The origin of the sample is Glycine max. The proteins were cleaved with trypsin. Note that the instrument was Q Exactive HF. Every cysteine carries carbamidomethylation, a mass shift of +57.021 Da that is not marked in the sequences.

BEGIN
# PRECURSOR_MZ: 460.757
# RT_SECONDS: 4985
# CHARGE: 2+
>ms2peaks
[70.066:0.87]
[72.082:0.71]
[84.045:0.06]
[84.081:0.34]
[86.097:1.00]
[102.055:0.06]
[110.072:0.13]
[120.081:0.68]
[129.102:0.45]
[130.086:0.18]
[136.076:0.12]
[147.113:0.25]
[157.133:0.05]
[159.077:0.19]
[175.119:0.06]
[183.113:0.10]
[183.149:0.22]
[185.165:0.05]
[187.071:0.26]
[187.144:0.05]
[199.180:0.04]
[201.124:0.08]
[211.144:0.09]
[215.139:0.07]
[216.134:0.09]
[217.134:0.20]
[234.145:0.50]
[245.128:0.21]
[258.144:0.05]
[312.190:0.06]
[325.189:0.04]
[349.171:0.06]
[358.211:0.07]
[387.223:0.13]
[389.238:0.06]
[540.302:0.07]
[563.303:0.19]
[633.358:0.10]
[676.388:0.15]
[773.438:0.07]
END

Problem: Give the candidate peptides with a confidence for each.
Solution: FPLTLDSK (prob. 99%)

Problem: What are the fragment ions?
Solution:
70.066: Imm-P
84.081: Imm-K-NH3
86.097: Imm-L/I
120.081: Imm-F
129.102: y1-H2O
130.086: y1-NH3
147.113: y1
183.149: PL-CO internal
187.144: LT-CO internal
211.144: PL internal
215.139: LT internal
216.134: y2-H2O
217.134: a2
234.145: y2
245.128: b2
312.190: PLT internal
349.171: y3
358.211: b3
387.223: y7^2
540.302: PLTLD internal
563.303: y5
676.388: y6
773.438: y7